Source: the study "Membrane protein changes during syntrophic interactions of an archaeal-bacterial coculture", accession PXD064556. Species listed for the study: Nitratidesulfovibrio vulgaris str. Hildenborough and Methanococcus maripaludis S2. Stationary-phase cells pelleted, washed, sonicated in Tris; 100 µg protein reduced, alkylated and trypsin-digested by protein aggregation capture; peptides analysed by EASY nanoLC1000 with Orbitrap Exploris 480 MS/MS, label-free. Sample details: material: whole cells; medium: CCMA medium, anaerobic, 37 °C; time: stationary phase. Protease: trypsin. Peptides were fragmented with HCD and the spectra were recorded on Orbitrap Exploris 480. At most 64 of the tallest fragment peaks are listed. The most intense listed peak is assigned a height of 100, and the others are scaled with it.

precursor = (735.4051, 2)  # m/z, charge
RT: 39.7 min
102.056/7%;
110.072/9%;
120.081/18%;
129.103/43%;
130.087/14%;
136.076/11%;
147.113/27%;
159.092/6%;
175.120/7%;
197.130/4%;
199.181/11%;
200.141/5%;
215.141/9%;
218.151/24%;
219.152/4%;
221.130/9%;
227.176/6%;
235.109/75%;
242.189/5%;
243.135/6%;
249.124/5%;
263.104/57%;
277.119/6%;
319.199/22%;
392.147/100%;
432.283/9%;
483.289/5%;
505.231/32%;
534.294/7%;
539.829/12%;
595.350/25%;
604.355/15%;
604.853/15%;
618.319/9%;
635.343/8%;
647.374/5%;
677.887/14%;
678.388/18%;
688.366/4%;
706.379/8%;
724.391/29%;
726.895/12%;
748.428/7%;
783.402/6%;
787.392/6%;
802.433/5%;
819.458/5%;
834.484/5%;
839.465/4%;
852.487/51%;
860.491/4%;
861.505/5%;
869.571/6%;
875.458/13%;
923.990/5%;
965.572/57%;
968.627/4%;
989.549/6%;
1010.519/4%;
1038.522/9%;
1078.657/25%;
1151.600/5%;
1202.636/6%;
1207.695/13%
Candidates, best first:
* DFEILKEYLTAK (prob. 99%)
PTMs: none
Monoisotopic mass: 1468.7813 Da
Precursor mass error: +9.7 ppm
Share of listed intensity explained: 88%
Bonds covered: 11 of 11
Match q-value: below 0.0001
Protein: Glycine--tRNA ligase (glyS, Q6M0Q7)
Observed mass: 1468.796 Da
Interpreted peaks: 392.147 is b3, 235.109 is a2, 263.104 is b2, 965.572 is y8, 852.487 is y7, 129.103 is y1-H2O, 505.231 is b4, 724.391 is y6, 147.113 is y1, 595.350 is y5, 1078.657 is y9, 218.151 is y2, 319.199 is y3, 120.081 is immonium F, 678.388 is y11^2 13C, 604.853 is y10^2 13C, 604.355 is y10^2, 677.887 is y11^2, 130.087 is y1-NH3, 1207.695 is y10, 875.458 is b7, 726.895 is precursor-NH3^2, 539.829 is y9^2, 136.076 is immonium Y, 199.181 is IL-CO internal, 618.319 is b5, 1038.522 is b8, 215.141 is LT internal, 432.283 is y4, 706.379 is y6-H2O, 102.056 is immonium E, 534.294 is LKEY internal, 243.135 is EI internal, 277.119 is FE internal, 227.176 is IL internal, 242.189 is LK internal, 834.484 is y7-H2O, 200.141 is y2-H2O, 483.289 is y8^2, 1151.600 is b9, 249.124 is FE-CO internal, 197.130 is LT-H2O internal, 1010.519 is a8, 219.152 is y2 13C